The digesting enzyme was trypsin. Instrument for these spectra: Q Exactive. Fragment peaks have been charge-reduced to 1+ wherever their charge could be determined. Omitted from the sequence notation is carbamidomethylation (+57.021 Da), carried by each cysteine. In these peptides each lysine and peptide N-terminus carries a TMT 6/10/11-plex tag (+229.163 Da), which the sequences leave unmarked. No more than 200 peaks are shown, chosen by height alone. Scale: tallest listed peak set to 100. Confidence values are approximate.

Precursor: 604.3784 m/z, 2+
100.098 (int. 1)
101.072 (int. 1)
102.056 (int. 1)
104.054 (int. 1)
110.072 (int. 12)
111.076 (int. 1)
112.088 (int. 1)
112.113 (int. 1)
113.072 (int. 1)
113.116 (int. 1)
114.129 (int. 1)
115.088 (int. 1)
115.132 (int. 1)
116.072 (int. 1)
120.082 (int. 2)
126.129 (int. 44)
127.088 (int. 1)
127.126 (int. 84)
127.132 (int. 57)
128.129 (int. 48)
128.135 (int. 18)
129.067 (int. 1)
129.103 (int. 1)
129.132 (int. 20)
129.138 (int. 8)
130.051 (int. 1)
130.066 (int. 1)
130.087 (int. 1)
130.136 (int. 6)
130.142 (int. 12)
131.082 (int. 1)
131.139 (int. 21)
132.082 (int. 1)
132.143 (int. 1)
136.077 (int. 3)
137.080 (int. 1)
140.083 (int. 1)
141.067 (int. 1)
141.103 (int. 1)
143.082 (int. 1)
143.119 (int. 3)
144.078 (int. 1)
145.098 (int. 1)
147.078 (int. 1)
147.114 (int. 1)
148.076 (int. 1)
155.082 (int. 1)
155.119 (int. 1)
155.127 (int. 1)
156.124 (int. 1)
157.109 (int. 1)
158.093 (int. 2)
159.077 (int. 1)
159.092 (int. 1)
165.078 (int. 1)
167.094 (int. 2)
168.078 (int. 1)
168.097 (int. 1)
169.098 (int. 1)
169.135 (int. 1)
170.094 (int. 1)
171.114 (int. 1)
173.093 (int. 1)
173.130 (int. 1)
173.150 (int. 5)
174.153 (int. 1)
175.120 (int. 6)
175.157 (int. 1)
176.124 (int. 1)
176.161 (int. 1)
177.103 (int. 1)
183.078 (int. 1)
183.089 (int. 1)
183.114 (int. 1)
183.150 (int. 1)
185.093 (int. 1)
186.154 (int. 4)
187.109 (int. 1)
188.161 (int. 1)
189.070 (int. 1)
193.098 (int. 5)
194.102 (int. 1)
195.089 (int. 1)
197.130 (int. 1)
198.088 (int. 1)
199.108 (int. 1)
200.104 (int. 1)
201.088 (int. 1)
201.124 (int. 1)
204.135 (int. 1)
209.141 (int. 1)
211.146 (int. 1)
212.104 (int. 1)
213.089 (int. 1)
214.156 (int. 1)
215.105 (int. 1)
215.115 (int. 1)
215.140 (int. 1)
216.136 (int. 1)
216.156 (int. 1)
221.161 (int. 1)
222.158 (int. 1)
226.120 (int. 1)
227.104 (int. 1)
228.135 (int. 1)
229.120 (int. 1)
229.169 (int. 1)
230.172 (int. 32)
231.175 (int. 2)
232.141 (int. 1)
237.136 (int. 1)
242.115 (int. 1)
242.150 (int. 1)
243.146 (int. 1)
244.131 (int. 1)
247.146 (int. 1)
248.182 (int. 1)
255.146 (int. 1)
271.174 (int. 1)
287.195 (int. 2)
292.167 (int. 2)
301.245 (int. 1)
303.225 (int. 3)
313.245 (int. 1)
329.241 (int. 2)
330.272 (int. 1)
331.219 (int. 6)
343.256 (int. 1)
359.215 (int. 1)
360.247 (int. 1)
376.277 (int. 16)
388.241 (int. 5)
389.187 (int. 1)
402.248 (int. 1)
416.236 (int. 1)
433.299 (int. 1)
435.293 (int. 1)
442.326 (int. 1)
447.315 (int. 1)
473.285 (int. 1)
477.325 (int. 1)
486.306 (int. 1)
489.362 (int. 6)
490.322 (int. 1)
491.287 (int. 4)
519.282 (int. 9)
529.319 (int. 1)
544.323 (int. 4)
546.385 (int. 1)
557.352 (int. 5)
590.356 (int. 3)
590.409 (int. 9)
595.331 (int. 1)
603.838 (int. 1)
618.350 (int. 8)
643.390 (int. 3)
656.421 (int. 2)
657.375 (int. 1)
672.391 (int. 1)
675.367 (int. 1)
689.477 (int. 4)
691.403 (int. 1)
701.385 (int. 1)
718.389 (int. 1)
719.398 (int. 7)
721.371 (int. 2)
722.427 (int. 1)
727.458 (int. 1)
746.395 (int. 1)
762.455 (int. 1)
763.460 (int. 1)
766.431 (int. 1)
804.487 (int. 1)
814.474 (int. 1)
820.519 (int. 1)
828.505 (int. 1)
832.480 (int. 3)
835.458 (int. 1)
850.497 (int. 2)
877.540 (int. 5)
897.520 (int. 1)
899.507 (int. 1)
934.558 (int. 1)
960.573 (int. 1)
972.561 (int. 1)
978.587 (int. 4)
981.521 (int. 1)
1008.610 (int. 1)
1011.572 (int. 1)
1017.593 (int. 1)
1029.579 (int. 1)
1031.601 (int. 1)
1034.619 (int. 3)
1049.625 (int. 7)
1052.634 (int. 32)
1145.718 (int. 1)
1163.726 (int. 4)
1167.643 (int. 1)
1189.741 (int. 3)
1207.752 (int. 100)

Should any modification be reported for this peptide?
No, nothing to report.

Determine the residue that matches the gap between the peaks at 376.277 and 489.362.
Here the gap is 113.085, a match for leucine or isoleucine (L/I) with its residue mass of 113.084.

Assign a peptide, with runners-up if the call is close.
TGMVTLK
Match confidence: confident

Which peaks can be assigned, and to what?
- imm(M), 104.054
- reporter ion, 126.129
- reporter ion, 127.126
- reporter ion, 127.132
- reporter ion, 128.129
- reporter ion, 128.135
- reporter ion, 129.132
- reporter ion, 129.138
- reporter ion, 130.136
- reporter ion, 130.142
- reporter ion, 131.139
- reporter ion iso1, 132.143
- tag ion, 230.172
- tag ion iso1, 231.175
- a1, 303.225
- b1, 331.219
- a2, 360.247
- y1, 376.277
- b2, 388.241
- int(GMVT), 389.187
- y5-NH3 2+, 402.248
- y2, 489.362
- a3, 491.287
- b3, 519.282
- a4, 590.356
- y3, 590.409
- b4, 618.350
- y4, 689.477
- a5, 691.403
- b5-H2O, 701.385
- b5, 719.398
- a6, 804.487
- b6-H2O, 814.474
- y5, 820.519
- b6, 832.480
- y6, 877.540
- prec, 1207.752

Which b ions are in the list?
b1, b2, b3, b4, b5 and b6.

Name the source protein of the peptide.
DUF5666 domain-containing protein (H16_A2157, Q0K9R7), residues 145 to 151.